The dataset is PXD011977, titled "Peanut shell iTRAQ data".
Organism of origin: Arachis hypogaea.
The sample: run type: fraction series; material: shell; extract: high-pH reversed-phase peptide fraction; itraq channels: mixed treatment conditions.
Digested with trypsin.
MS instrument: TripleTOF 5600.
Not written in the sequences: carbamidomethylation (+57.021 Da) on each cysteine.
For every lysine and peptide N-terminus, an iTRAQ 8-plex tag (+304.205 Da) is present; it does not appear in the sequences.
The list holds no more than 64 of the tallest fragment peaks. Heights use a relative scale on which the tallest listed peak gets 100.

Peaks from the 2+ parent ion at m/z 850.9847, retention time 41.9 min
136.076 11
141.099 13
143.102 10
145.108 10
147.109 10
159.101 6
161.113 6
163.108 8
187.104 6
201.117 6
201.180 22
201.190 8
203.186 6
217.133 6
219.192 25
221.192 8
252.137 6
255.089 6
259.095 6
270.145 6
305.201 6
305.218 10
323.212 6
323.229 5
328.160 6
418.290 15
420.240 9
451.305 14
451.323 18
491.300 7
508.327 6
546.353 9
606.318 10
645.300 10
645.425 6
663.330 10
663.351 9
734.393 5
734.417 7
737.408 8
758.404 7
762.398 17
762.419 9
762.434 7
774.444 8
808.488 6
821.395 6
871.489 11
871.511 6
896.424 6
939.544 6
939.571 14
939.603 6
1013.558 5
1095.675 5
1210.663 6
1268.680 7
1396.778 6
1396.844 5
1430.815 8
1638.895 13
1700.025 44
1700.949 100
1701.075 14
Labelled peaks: 305.22 -> tag ion | 451.32 -> y1 | 491.30 -> b1 | 606.32 -> b2 | 663.33 -> b3 | 734.42 -> a4 | 762.42 -> b4 | 939.57 -> y5 | 1095.68 -> y7 | 1210.66 -> y8
Peptide call: WDGVPFLMK (probable)
Monoisotopic mass: 1699.9581 Da | Mass error: -1.9 ppm | Intensity explained: 14% | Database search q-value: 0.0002 | Observed mass: 1699.955 Da | Order not shown by the fragments: P5-M8